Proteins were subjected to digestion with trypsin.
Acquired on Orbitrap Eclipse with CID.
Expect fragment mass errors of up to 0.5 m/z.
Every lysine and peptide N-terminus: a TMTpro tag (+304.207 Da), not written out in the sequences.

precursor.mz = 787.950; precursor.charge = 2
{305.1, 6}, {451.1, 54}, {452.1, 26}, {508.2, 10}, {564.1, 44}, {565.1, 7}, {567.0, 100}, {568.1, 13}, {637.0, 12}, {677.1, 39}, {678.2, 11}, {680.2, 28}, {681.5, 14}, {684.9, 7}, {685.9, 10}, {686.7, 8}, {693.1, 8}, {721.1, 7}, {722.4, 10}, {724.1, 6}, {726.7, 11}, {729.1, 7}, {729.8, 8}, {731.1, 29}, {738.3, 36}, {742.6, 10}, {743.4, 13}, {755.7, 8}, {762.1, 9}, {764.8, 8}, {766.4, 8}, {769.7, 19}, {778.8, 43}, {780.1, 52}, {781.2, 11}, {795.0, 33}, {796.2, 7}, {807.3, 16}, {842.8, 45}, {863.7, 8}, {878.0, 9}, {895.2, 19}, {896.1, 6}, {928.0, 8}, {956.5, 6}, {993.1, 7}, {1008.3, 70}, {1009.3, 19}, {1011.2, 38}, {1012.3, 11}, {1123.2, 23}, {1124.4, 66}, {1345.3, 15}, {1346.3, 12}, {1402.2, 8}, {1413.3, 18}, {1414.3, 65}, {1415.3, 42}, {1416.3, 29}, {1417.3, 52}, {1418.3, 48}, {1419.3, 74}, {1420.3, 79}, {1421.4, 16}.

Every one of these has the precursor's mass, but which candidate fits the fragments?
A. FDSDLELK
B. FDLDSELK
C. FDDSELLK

B, FDLDSELK.

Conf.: 99%
Peaks accounted for:
- b2, 567.0
- y6, 1008.3
- b7, 1124.4
- y1, 451.1
- y4, 780.1
- y2, 564.1
- parent-H2O 2+, 778.8
- b6, 1011.2
- b4, 795.0
- b3, 680.2
- y7, 1123.2
- y5, 895.2
- y6 13C, 1009.3
- b2 13C, 568.1
- b6 13C, 1012.3
- y4 13C, 781.2
- y4-H2O, 762.1
- y3, 693.1
- y2 13C, 565.1
- b6-H2O, 993.1
- b4 13C, 796.2
- y5 13C, 896.1